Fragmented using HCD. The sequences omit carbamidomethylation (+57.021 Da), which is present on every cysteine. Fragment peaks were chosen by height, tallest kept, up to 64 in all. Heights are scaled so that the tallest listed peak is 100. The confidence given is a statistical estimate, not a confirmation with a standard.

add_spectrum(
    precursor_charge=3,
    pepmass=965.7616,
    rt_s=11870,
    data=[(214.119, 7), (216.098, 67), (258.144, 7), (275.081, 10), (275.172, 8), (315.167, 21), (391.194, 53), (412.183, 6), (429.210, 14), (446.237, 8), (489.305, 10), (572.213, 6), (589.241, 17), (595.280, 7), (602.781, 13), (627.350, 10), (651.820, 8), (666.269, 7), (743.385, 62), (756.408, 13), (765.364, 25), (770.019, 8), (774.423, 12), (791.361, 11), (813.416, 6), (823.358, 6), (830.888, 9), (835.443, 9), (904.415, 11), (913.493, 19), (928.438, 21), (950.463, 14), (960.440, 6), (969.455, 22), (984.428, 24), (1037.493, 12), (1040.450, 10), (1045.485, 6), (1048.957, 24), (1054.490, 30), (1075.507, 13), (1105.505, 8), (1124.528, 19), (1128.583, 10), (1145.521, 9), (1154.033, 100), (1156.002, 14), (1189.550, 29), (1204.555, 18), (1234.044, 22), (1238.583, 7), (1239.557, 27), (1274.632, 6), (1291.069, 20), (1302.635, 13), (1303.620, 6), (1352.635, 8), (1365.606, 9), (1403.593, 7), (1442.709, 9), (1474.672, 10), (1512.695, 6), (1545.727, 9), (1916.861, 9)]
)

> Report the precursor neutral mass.
The value is 2894.263 Da, the product of (m/z − 1.00728) and 3.

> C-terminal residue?
Residue: glutamate (E).

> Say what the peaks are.
391.19: y_3 +SRE, 791.36: y_6 +RED, 1105.51: y_9 +QAD, 1204.56: y_10 +V, 602.78: y_10++, 765.36: y_13++ +PLD, 830.89: y_14++ +M, 904.42: y_15++ +F, 984.43: y_16++ +C, 1048.96: y_17++ +E, 1154.03: y_19++ +PI, 1234.04: y_20++ +C, 1291.07: y_21++ +N, 216.10: b_2 +TN, 315.17: b_3 +V, 429.21: b_4 +N, 589.24: b_5 +C, 1512.70: y_13-NH3, 1040.45: y_17-NH3++, 1145.52: y_19-NH3++, 412.18: b_4-NH3, 572.21: b_5-NH3, 1365.61: b_23-H2O++, 214.12: int NV, 275.08: int NC

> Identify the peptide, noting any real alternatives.
TNVNCPIECFMPLDVQADREDSRE
P(correct): 0.99